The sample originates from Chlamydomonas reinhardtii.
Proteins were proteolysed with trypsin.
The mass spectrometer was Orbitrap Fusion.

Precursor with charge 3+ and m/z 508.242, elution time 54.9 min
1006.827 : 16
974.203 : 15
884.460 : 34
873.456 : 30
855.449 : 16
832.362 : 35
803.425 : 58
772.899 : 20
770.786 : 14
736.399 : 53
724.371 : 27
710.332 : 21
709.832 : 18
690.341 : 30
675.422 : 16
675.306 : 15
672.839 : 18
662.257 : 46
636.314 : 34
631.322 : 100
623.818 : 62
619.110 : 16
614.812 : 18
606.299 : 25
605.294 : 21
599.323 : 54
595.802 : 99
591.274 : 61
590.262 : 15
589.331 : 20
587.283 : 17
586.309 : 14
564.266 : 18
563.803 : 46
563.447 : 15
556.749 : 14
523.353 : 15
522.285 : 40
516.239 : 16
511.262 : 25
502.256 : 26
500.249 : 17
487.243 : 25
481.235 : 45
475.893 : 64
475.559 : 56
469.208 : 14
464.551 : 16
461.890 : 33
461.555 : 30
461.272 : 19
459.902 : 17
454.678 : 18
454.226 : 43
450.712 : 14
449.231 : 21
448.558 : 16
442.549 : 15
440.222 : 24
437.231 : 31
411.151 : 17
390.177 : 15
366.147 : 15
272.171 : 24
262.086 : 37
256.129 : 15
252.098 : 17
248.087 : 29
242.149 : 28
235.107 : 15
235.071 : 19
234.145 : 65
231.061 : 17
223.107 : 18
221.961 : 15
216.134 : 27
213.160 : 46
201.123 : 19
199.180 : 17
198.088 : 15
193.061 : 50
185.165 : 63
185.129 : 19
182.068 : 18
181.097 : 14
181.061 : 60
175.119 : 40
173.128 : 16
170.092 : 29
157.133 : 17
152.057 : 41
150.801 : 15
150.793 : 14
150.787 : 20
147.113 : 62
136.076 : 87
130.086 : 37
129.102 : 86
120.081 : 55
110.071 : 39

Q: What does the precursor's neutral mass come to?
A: It is 1521.704 Da, since (m/z − 1.00728) × 3 gives that value.

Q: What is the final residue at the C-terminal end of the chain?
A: Residue: lysine (K).

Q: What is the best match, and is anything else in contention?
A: NM[+15.9949]AM[+15.9949]GIHFQNLSK
Confidence in the match: near certain

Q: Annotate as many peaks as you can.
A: y11++ (631.322), y10++ (595.802), y1-H2O (129.102), y2 (234.145), y1 (147.113), Imm-F (120.081), y11-CH4SO++ (599.323), y6 (736.399), y10-CH4SO++ (563.803), y9++ (522.285), Imm-H (110.071), y1-NH3 (130.086), b2 (262.086), y7++ (437.231), y7 (873.456), y2-H2O (216.134), y5 (589.331), y4 (461.272), y7-H2O (855.449), b2-CH4SO (198.088), int FQN (390.177)

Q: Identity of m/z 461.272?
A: The peak at m/z 461.272 is y4: the last 4 residues (NLSK), charge 1+.

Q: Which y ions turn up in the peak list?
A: y1, y2, y4, y5, y6, y7, y9, y10 and y11.